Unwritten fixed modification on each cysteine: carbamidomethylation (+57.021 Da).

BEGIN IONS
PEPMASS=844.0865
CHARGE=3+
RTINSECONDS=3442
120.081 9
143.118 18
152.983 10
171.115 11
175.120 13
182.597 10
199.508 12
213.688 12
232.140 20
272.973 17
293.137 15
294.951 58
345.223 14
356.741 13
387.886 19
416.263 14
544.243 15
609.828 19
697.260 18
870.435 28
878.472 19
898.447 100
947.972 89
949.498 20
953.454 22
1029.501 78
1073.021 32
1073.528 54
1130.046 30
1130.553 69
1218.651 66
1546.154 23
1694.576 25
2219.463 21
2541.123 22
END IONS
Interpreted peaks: 175.12: y1 +R, 898.45: y15²⁺, 947.97: y16²⁺ +V, 1029.50: y17²⁺ +Y, 1073.02: y18²⁺ +S, 1130.05: y19²⁺ +N, 171.12: b2 +GL, 870.44: y7-NH3, 143.12: a2, 120.08: immonium F, 1073.53: y18²⁺+i, 1130.55: y19²⁺+i
Best hit: GLTNSYVGSNYRPSFLQDNELR
Reliability: 0.90
Elemental formula: C110H168N32O37
Theoretical neutral mass: 2529.2248 Da
Matched intensity: 52%
Backbone bonds with an ion: 7 of 21
Protein match: Basic helix-loop-helix ARNT-like protein 2 (BMAL2, Q8WYA1)
Location: 162-183
Protein's organism: Homo sapiens
Order not shown by the fragments: G1-L2, G8-L21

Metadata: Species: Homo sapiens. The proteins underwent trypsin digestion. Note that fragmentation was by HCD.